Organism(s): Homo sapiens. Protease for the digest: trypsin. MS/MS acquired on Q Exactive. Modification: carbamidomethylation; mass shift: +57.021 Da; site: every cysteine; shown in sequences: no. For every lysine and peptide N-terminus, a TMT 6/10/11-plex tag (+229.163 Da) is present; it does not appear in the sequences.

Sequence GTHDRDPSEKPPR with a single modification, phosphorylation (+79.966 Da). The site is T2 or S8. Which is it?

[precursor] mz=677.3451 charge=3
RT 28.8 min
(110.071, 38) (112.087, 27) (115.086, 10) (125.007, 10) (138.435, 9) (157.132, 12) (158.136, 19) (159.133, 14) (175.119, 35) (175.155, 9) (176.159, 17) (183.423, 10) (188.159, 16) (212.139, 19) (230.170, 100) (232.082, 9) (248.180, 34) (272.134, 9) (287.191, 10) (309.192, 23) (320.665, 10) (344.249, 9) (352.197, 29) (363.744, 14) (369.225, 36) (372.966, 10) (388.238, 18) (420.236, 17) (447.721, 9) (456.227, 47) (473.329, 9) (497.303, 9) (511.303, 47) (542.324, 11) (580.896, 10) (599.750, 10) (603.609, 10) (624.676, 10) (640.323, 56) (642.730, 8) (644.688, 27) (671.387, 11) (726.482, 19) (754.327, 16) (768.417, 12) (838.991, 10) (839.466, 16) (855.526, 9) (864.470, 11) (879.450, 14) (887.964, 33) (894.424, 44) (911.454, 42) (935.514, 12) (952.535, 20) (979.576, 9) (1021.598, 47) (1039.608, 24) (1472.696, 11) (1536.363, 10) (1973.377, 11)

Placement on S8 fits b6 2+ at 456.227, b4 at 640.323 and b6 at 911.454; placement on T2 does not. Site = S8; peptide = GTHDRDPS(ph)EKPPR.

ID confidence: firm
Peak identities:
175.12 y1
369.23 y3
726.48 y4
363.74 y4 2+
855.53 y5
287.19 b1
388.24 b2
640.32 b4
320.67 b4 2+
911.45 b6
456.23 b6 2+
352.20 y3-NH3
1021.60 y7-H3PO4
511.30 y7-H3PO4 2+
894.42 b6-NH3
447.72 b6-NH3 2+
497.30 a3
644.69 parent-H3PO4 3+
272.13 internal DR
110.07 immonium H
112.09 immonium R-NH3
230.17 tag ion